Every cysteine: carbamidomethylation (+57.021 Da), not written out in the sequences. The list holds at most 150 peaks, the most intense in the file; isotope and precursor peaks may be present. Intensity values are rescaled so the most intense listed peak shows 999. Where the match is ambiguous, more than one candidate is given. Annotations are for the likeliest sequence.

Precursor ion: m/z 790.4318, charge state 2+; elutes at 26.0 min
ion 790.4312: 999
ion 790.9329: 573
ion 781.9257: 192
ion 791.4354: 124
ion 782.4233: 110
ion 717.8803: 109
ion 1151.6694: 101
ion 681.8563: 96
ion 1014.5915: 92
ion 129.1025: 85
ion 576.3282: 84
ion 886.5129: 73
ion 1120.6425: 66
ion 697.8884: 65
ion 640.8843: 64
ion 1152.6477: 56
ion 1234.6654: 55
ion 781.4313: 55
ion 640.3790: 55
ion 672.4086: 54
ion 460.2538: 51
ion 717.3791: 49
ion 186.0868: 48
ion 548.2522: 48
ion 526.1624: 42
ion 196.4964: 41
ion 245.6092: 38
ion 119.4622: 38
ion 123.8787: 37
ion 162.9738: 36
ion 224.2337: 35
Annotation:
  129.10 y1-H2O
  186.09 b2
  460.25 y4
  548.25 b5-H2O
  576.33 y10 2+
  640.38 y11 2+
  640.88 y11 2+ isotope
  672.41 y6
  681.86 b12 2+
  697.89 y12 2+
  717.38 b13 2+
  781.43 prec-H2O 2+
  781.93 prec-NH3 2+
  782.42 prec-NH3 2+ isotope
  790.43 prec 2+
  790.93 prec 2+ isotope
  791.44 prec 2+ 2nd isotope
  886.51 y8
  1014.59 y9
  1151.67 y10
  1234.67 b11
Best match: NADKHKDVIVNQAK (near certain)
Precursor error: +0.8 ppm
Bonds covered: 10 of 13
Protein match: Echinoderm microtubule-associated protein-like 4 (Eml4, Q3UMY5)
Location: 211-224
Protein's organism: Mus musculus
Measured neutral mass: 1578.849 Da
Residues the ladder does not order: N1-A2, D7-V8, I9-V10

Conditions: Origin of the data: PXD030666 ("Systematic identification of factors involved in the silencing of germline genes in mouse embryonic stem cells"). Source species: Mus musculus. Experimental condition: material: embryonic stem cells; genotype: Usp7 knockout; treatment: anti-USP7 immunoprecipitation; extract: USP7 immunoprecipitate. Protease for the digest: trypsin. These spectra were measured on Q Exactive Plus.